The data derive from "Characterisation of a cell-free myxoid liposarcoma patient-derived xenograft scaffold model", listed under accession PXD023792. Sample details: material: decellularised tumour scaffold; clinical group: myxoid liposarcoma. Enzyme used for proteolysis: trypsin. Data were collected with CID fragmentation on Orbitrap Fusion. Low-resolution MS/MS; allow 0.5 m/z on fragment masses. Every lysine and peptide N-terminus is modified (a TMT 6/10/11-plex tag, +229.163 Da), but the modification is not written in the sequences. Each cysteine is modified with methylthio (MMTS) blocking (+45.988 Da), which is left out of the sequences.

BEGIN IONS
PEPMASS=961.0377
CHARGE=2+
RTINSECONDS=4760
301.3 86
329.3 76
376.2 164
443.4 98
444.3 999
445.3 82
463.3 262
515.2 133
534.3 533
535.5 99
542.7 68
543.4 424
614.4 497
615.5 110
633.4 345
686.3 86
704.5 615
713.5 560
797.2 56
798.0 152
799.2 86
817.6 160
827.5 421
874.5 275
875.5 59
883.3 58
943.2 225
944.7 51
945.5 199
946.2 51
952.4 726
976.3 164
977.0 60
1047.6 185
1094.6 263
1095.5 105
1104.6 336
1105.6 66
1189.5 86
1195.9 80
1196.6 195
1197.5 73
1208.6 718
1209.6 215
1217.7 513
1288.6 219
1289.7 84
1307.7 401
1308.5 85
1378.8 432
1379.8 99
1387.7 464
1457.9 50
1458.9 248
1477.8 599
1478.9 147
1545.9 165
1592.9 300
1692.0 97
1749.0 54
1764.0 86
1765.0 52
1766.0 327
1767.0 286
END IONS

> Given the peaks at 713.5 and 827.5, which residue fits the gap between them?
Observed 114.0, residue mass 114.0, matched to asparagine (N).

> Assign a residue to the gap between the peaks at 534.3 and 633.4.
The spacing comes out at 99.1. That corresponds to valine (V), residue mass 99.1.

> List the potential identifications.
#1 VDVAVNCAGIAVASK, 99%

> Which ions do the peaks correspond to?
y1+ 376.2
y2+ 463.3
y3+ 534.3
y4+ 633.4
y5+ 704.5
y6+ 817.6
y7+ 874.5
y8+ 945.5
y9+ 1094.6
y10+ 1208.6
y11+ 1307.7
y12+ 1378.8
y13+ 1477.8
y14+ 1592.9
y14++ 797.2
b1+ 329.3
b2+ 444.3
b3+ 543.4
b4+ 614.4
b5+ 713.5
b6+ 827.5
b8+ 1047.6
b9+ 1104.6
b10+ 1217.7
b11+ 1288.6
b12+ 1387.7
b13+ 1458.9
b14+ 1545.9
a1+ 301.3
parent-H2O++ 952.4
y3+ isotope 535.5
y7+ isotope 875.5
y9+ isotope 1095.5
b9+ isotope 1105.6
y10+ isotope 1209.6
y11+ isotope 1308.5
y12+ isotope 1379.8
y13+ isotope 1478.9